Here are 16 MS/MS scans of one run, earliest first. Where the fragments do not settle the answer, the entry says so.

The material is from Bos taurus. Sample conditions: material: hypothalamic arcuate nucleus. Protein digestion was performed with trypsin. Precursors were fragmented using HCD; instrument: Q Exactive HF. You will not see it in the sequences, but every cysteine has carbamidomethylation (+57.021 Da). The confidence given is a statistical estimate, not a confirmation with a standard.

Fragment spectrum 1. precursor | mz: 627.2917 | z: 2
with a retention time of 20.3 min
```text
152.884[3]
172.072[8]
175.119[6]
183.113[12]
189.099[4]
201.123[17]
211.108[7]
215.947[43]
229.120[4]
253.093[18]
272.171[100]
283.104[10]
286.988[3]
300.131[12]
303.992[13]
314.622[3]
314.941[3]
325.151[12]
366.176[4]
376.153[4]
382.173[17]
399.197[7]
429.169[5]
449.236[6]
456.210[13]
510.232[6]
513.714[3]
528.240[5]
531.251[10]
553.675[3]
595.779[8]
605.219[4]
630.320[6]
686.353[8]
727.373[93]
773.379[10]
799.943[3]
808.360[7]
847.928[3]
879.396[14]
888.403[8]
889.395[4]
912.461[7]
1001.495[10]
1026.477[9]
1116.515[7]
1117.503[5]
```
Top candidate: HDIDSPPTSER [90%]
Assigned peaks:
- 175.119: y1
- 253.093: b2
- 366.176: b3
- 686.353: y6
- 773.379: y7
- 888.403: y8
- 1001.495: y9
- 1116.515: y10

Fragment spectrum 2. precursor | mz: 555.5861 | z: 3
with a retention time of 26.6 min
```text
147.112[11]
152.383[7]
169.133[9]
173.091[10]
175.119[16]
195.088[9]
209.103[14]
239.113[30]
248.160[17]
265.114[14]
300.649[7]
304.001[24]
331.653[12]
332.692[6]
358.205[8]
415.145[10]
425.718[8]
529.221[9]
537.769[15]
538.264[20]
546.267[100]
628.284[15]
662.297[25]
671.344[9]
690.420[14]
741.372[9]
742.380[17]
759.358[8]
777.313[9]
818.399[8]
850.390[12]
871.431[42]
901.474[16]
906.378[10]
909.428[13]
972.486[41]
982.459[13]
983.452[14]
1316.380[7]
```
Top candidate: EM[Oxidation]NRVLEDPSDDTK [90%]
Assigned peaks:
- 147.112: y1
- 173.091: y3-H2O(2+)
- 248.160: y2
- 265.114: b4-H2O(2+)
- 331.653: y6(2+)
- 415.145: int(DPSD)
- 529.221: b4-H2O
- 628.284: b5-H2O
- 662.297: y6
- 741.372: b6-H2O
- 906.378: y8

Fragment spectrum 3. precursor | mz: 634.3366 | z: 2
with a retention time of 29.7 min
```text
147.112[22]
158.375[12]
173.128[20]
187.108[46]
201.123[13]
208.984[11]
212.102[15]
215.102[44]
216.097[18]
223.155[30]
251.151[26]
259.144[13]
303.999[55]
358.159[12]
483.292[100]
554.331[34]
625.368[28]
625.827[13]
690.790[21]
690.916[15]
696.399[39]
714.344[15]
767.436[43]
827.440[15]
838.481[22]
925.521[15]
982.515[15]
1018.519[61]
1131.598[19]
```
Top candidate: DVAGSAAAAAPPAAK [99%]
Assigned peaks:
- 147.112: y1
- 187.108: a2
- 201.123: y2-NH3
- 215.102: b2
- 216.097: int(AGS)
- 483.292: y5
- 554.331: y6
- 625.368: y7
- 625.827: p-NH3(2+)
- 696.399: y8
- 714.344: b9
- 767.436: y9
- 838.481: y10
- 925.521: y11
- 982.515: y12

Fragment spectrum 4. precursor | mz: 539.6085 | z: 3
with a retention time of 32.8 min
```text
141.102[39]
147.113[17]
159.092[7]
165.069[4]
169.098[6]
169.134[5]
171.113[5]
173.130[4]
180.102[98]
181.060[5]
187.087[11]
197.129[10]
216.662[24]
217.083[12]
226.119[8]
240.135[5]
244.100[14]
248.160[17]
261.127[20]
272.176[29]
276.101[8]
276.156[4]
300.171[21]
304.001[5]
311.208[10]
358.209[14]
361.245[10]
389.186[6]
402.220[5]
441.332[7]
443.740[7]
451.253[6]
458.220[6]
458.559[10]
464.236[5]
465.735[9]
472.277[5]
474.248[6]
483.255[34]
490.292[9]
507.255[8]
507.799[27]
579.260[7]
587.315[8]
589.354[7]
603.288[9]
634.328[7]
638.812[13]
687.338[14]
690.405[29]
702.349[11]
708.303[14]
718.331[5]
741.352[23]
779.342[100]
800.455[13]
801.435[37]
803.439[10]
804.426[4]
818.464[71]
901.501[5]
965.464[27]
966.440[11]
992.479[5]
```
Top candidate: VATVDTTQVDGTAPGGK [90%]
Assigned peaks:
- 147.113: y1
- 171.113: b2
- 358.209: y4
- 507.255: y11-NH3(2+)
- 702.349: y8
Further peaks fit a co-eluting peptide: IM[Oxidation]QTVEITK, charge 2, m/z 539.79; its peaks: y2 248.160, b2 261.127, y3 361.245, b3 389.186, y4 490.292, y5 589.354, y6 690.405, y7 818.464

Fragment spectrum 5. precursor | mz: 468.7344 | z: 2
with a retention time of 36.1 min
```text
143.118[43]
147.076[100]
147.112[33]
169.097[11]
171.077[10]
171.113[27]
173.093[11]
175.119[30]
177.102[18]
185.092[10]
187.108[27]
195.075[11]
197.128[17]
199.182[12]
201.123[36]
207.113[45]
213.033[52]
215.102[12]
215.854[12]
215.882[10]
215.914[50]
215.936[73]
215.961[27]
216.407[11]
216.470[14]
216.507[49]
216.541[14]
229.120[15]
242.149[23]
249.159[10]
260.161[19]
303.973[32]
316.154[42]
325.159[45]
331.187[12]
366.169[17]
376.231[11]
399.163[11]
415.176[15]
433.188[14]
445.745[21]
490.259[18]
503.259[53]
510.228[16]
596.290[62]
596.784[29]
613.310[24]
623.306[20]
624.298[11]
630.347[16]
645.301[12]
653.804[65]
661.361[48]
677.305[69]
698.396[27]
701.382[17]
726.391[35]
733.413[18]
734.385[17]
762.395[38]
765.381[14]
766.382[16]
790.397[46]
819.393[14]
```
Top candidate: ERM[Oxidation]PFIQ [80%] / other [20%]
Assigned peaks:
- 147.076: y1
- 260.161: y2
- 415.176: b3-H2O
- 433.188: b3
- 613.310: b5-CH4SO
- 677.305: b5
- 726.391: b6-CH4SO
- 762.395: a6
- 790.397: b6
Further peaks fit a co-eluting peptide: GLAAITM[Oxidation]DK, charge 2, m/z 468.25; its peaks: y1 147.112, b2 171.113, b3 242.149, y4 510.228, y5 623.306, y7 765.381

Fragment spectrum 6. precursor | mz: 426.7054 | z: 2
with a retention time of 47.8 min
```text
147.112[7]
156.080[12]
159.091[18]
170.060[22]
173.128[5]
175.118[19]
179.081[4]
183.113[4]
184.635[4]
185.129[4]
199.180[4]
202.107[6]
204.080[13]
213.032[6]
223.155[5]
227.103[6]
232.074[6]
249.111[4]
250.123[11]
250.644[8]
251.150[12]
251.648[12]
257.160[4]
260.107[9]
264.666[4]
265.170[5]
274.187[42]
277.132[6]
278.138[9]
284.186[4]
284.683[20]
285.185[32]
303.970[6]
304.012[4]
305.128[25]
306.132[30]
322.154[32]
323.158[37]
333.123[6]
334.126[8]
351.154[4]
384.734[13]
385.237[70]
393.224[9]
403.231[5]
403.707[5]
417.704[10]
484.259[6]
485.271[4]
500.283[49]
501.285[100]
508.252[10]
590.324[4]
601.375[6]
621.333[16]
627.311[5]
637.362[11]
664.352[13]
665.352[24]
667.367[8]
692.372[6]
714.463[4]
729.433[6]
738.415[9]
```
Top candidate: CALDAFR [90%]
Assigned peaks:
- 175.118: y1
- 204.080: a2
- 232.074: b2
- 393.224: y3
- 417.704: p-H2O(2+)
- 508.252: y4
- 621.333: y5
- 692.372: y6

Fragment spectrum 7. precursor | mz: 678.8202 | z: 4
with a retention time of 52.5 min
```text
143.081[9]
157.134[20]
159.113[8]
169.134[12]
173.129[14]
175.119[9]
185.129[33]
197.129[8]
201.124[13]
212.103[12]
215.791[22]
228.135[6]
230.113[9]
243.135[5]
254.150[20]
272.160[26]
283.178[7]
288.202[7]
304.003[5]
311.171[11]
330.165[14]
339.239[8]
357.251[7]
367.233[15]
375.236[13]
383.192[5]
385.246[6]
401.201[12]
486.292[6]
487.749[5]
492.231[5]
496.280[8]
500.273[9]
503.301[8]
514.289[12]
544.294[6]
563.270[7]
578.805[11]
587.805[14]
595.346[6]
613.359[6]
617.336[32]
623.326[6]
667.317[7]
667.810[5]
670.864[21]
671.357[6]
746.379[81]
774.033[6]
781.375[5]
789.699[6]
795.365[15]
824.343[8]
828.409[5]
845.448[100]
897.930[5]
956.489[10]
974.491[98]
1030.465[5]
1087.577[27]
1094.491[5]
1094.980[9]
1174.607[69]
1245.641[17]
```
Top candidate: AASVPVEFQEHHLSEVQNM[Oxidation]ASEEK [90%]
Assigned peaks:
- 143.081: b2
- 212.103: b3-H2O
- 230.113: b3
- 311.171: b4-H2O
- 492.231: y4
- 563.270: y5
- 795.365: y20(3+)
- 824.343: y7
- 1094.491: y18(2+)

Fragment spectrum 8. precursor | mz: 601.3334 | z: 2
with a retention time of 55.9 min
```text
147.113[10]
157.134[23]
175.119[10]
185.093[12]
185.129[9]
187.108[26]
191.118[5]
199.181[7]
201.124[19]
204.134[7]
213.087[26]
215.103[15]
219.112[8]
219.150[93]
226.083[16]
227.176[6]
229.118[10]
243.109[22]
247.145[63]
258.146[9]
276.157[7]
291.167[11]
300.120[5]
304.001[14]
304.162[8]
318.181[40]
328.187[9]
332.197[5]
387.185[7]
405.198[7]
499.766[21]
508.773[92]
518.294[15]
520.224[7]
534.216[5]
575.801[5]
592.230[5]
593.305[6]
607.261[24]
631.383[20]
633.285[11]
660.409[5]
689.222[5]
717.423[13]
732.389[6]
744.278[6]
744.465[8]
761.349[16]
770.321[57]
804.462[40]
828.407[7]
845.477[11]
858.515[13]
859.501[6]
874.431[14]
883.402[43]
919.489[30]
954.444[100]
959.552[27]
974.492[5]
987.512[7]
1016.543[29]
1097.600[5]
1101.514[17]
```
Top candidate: NQTNLLNLSGK [90%]
Assigned peaks:
- 147.113: y1
- 187.108: y2-NH3
- 204.134: y2
- 226.083: b2-NH3
- 243.109: b2
- 291.167: y3
- 518.294: y5
- 631.383: y6
- 744.465: y7
- 858.515: y8
- 959.552: y9
Further peaks fit a co-eluting peptide: VFALYSDEEK, charge 2, m/z 600.79; its peaks: b2 247.145, y2 276.157, b3 318.181, y3 405.198, y4 520.224, y5 607.261, y6 770.321, y7 883.402, y8 954.444, y9 1101.514

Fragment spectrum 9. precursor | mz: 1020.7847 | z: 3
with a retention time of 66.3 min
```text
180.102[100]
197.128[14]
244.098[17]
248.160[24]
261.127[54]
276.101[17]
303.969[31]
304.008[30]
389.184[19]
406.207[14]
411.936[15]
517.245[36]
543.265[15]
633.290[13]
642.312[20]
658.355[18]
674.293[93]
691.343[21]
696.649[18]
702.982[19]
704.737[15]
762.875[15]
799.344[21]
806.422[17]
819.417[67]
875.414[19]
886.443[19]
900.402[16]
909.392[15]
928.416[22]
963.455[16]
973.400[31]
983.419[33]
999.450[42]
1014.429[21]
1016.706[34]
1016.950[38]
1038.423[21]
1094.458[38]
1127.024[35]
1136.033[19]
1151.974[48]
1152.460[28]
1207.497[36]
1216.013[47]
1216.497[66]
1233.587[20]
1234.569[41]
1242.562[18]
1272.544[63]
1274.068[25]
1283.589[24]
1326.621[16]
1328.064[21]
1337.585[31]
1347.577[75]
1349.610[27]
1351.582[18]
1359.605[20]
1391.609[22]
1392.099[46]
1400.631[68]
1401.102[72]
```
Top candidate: LM[Oxidation]QQLQDLEECREELDTDEYEETK [90%]
Assigned peaks:
- 180.102: y3-H2O(2+)
- 197.128: b2-CH4SO
- 248.160: y2
- 261.127: b2
- 389.184: b3
- 517.245: b4
- 973.400: y15(2+)
- 999.450: p-CH4SO(3+)
- 1014.429: y8
- 1094.458: y17(2+)
- 1151.974: y18(2+)
- 1207.497: y19-NH3(2+)
- 1216.013: y19(2+)
- 1242.562: y10
- 1272.544: y20(2+)
- 1328.064: y21-NH3(2+)
- 1391.609: y22-H2O(2+)
- 1392.099: y22-NH3(2+)
- 1400.631: y22(2+)

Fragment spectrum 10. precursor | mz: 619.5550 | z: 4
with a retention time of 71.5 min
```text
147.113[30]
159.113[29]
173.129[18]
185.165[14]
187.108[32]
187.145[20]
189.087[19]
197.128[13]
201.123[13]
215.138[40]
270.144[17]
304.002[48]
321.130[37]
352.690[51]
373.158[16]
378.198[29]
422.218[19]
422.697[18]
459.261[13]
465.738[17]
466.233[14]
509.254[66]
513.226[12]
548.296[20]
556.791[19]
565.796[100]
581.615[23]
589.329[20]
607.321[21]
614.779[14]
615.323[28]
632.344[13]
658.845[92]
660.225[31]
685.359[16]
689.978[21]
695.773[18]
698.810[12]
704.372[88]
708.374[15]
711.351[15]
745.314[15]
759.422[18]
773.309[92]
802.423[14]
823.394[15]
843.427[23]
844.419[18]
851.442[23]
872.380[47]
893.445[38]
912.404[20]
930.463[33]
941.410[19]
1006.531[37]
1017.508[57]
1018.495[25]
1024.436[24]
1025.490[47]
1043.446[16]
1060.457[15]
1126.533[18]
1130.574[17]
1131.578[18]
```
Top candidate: YEHDDIVSTVSVLSSGTHAVSGSK [99%]
Assigned peaks:
- 147.113: y1
- 159.113: int(VS-CO)
- 173.129: int(TV-CO)
- 187.108: int(VS)
- 189.087: int(ST)
- 201.123: int(TV)
- 378.198: y4
- 422.218: y9(2+)
- 459.261: y5-H2O
- 465.738: y10(2+)
- 509.254: y11(2+)
- 548.296: y6
- 556.791: y12-H2O(2+)
- 565.796: y12(2+)
- 614.779: b11-H2O(2+)
- 615.323: y13(2+)
- 658.845: y14(2+)
- 660.225: b5
- 685.359: y7
- 708.374: y15(2+)
- 745.314: a6
- 773.309: b6
- 802.423: y17(2+)
- 843.427: y9
- 872.380: b7
- 930.463: y10
- 941.410: b8-H2O
- 1017.508: y11
- 1060.457: b9
- 1130.574: y12
- 1131.578: y12 isotope

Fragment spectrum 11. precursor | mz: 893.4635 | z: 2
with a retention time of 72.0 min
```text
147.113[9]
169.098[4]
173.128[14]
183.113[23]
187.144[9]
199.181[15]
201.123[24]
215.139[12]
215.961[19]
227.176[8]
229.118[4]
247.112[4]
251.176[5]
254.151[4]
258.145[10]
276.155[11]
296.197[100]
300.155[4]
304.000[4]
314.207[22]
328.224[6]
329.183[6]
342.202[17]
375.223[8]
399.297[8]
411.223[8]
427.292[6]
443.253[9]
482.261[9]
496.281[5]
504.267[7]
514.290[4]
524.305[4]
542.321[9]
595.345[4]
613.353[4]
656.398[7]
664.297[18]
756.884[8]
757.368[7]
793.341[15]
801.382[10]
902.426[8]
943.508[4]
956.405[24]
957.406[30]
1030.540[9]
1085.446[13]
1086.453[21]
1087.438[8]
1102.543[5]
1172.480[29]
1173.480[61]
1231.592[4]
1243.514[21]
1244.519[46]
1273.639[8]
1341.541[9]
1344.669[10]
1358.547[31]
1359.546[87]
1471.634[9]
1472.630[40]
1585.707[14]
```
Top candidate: ASIGIANESGETPLDIAK [90%]
Assigned peaks:
- 147.113: y1
- 201.123: y2-NH3
- 254.151: b3-H2O
- 314.207: y3-NH3
- 329.183: b4
- 542.321: y5-NH3
- 656.398: y6
- 943.508: y9
- 1030.540: y10
- 1273.639: y12
- 1344.669: y13
Further peaks fit a co-eluting peptide: VTLLDASEYECEVEK, charge 2, m/z 892.92; its peaks: y2 276.155, y3 375.223, b4 427.292, y4 504.267, b6 613.353, y5 664.297, y6 793.341, y7 956.405, y8 1085.446, y9 1172.480, y10 1243.514, y11 1358.547, y12 1471.634

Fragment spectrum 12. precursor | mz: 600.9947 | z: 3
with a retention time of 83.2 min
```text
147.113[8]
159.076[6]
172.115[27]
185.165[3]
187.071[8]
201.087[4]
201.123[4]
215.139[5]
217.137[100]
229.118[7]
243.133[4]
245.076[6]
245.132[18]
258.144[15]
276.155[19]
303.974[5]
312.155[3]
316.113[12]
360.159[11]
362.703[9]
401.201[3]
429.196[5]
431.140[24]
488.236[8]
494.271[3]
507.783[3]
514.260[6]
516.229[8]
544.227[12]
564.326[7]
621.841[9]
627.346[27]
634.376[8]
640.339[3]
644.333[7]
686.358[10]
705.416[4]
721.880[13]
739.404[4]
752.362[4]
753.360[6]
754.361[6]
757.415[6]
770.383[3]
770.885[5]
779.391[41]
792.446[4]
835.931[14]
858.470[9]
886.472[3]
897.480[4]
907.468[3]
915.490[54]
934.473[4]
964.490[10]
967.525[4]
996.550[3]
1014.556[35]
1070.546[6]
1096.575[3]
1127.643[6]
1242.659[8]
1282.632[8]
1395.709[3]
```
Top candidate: ERLDLPIGDSASSLLSK [90%]
Assigned peaks:
- 147.113: y1
- 362.703: b6(2+)
- 514.260: b4
- 627.346: b5
- 634.376: y6
- 705.416: y7
- 792.446: y8
- 907.468: y9
- 964.490: y10
- 1096.575: b10
Further peaks fit a co-eluting peptide: MLDAEDIVGTLRPDEK, charge 3, m/z 601.31; its peaks: b2 245.132, y2 276.155, b3 360.159, y4 488.236, y5 644.333, y6 757.415, y7 858.470, y8 915.490, y9 1014.556, y10 1127.643

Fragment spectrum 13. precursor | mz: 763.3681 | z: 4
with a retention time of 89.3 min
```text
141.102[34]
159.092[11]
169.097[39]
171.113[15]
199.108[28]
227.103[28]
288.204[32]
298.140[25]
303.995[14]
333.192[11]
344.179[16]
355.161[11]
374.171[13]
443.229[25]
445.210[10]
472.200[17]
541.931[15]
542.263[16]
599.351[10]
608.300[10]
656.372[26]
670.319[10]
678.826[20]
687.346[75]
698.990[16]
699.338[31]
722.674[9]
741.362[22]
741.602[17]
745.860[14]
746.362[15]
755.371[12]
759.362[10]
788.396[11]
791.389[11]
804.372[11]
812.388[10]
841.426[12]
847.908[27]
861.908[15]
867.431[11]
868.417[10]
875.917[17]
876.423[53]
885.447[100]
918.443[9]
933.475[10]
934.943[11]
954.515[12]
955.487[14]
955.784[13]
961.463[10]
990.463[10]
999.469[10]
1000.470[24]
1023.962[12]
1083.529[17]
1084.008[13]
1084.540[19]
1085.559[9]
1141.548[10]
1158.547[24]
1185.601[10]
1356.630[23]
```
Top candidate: APEFSIFVLHACAHNPTGTDPTPEQWK [90%]
Assigned peaks:
- 141.102: a2
- 159.092: immonium W
- 169.097: b2
- 171.113: int(PT-CO)
- 199.108: int(PT)
- 227.103: int(PE)
- 298.140: b3
- 333.192: y2
- 344.179: y5(2+)
- 355.161: int(PEQ)
- 374.171: int(PEF)
- 443.229: y7(2+)
- 445.210: b4
- 542.263: y9-H2O(2+)
- 670.319: y5-NH3
- 678.826: y12(2+)
- 687.346: y5
- 722.674: b20(3+)
- 788.396: y6
- 804.372: y14(2+)
- 847.908: b15(2+)
- 867.431: y7-H2O
- 868.417: y7-NH3
- 885.447: y7
- 918.443: y24(3+)
- 961.463: y25(3+)
- 1000.470: y8
- 1023.962: y18(2+)
- 1158.547: y10
- 1356.630: y12

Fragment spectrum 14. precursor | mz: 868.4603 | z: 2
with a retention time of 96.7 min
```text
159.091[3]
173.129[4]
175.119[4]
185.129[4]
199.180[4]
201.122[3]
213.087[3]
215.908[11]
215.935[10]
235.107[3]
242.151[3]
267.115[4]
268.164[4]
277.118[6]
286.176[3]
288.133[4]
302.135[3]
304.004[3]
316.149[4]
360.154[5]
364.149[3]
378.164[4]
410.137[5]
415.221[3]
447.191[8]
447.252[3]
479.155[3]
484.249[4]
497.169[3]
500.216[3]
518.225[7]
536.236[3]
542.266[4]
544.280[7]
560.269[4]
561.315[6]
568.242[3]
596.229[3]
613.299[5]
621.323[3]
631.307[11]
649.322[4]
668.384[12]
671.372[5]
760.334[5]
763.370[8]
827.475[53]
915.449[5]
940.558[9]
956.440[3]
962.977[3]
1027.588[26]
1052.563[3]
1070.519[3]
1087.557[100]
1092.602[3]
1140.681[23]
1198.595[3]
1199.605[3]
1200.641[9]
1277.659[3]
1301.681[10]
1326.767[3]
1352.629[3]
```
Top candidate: MYDSVLSLPAALQATR [90%]
Assigned peaks:
- 175.119: y1
- 267.115: a2
- 302.135: int(DSV)
- 410.137: b3
- 415.221: int(DSVL)
- 479.155: b4-H2O
- 497.169: b4
- 568.242: a5
- 596.229: b5
- 827.475: y8
- 940.558: y9
- 1027.588: y10
- 1140.681: y11
- 1326.767: y13
Further peaks fit a co-eluting peptide: ASFETLPNISDLCLR, charge 2, m/z 868.44; its peaks: b5 536.236, y4 561.315, b6 649.322, y6 763.370, y9 1087.557, y10 1200.641, y11 1301.681

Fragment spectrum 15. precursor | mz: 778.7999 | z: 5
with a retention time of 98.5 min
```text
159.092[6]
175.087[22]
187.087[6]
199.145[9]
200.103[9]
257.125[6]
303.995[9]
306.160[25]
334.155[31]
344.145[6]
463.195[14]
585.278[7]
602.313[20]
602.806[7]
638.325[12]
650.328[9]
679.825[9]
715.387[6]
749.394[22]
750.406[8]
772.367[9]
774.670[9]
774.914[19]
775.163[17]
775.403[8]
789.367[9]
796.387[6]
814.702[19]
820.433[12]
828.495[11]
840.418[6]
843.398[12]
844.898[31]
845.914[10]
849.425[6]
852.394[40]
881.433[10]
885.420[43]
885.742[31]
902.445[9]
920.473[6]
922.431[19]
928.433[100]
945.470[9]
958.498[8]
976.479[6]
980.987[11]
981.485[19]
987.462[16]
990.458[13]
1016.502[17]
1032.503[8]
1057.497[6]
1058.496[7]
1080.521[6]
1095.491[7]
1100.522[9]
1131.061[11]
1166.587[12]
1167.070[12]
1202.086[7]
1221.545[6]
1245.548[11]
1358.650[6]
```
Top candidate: AQHAELVAQQQAVLAATQAAQALLETQGHHLCPEEK [90%]
Assigned peaks:
- 200.103: b2
- 602.806: b11(2+)
- 638.325: b12(2+)
- 650.328: b6
- 749.394: b7
- 775.403: p-NH3(5+)
- 789.367: y13(2+)
- 820.433: b8
- 845.914: y14(2+)
- 881.433: y15(2+)
- 945.470: y16(2+)
- 980.987: y17(2+)
- 981.485: y27(3+)
- 1016.502: y18(2+)
- 1080.521: y19(2+)
- 1131.061: y20(2+)
- 1166.587: y21(2+)
- 1202.086: y22(2+)
Further peaks fit a co-eluting peptide: VVIGMDVAASEFYR, charge 2, m/z 778.89; its peaks: b2 199.145, y6 772.367, y7 843.398, y9 1057.497, y12 1358.650

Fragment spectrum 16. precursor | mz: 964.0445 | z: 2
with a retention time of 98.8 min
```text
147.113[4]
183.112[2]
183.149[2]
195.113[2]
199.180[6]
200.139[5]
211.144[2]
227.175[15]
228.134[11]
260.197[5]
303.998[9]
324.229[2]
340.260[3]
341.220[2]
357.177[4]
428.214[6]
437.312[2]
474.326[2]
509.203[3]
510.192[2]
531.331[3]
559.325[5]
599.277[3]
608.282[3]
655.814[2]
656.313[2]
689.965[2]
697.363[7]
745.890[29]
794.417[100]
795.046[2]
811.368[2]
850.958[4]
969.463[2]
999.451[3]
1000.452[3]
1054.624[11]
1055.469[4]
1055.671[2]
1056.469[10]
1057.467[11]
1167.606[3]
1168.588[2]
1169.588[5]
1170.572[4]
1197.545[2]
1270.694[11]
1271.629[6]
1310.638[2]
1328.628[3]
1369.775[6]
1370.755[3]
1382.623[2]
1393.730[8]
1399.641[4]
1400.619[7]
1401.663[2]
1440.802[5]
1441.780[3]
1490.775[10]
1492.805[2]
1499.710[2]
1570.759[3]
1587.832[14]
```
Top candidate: LLLPPPESGSESFVTILK [90%]
Assigned peaks:
- 147.113: y1
- 183.149: int(LP-CO)
- 195.113: int(PP)
- 199.180: a2
- 211.144: int(LP)
- 227.175: b2
- 260.197: y2
- 324.229: int(LLP)
- 340.260: b3
- 437.312: b4
- 474.326: y4
- 697.363: y13(2+)
- 745.890: y14(2+)
- 794.417: y15(2+)
- 850.958: y16(2+)
- 1393.730: y13
- 1490.775: y14
- 1587.832: y15
Further peaks fit a co-eluting peptide: NLEAVETLGSTSTICSDK, charge 2, m/z 962.96; its peaks: b2 228.134, b3 357.177, b4 428.214, y4 509.203, y10 1055.469